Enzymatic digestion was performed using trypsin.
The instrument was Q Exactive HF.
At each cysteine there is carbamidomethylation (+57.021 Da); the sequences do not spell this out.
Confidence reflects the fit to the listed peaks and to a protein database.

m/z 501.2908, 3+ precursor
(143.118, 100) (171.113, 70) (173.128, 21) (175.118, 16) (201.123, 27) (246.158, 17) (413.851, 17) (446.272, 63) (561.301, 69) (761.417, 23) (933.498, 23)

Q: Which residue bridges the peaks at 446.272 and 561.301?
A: The interval measures 115.029 and matches aspartate (D), residue mass 115.027.

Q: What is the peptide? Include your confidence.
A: AVVSLVTASLDSLAR
Conf.: firm

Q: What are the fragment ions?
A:
m/z 175.118: y1
m/z 246.158: y2
m/z 446.272: y4
m/z 561.301: y5
m/z 761.417: y7
m/z 933.498: y9
m/z 171.113: b2
m/z 143.118: a2
m/z 173.128: int. SL-CO
m/z 201.123: int. SL